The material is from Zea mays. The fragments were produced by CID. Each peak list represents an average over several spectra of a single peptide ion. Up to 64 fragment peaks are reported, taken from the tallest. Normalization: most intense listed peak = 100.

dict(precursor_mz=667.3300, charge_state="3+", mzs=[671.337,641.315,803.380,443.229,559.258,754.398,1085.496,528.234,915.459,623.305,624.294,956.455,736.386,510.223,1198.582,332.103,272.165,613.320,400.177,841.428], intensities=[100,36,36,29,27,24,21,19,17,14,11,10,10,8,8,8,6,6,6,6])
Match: EAAQQIISDELMLDGNPR
P(correct): 99%
PTMs: none
Calculated mass: 1998.9681 Da
Backbone bonds with an ion: 11 of 17
Order not fixed by the main ion series: E1-Q4, L13-D14, G15-N16, P17-R18
Annotation: y2 (272.165) | y4 (443.229) | y6 (671.337) | y8 (915.459) | b4 (400.177) | b5 (528.234) | b6 (641.315) | b7 (754.398) | b8 (841.428) | b9 (956.455) | b10 (1085.496) | b11 (1198.582) | b5-H2O (510.223) | b6-H2O (623.305) | b6-NH3 (624.294) | b7-H2O (736.386) | a6 (613.320) | int SDE (332.103)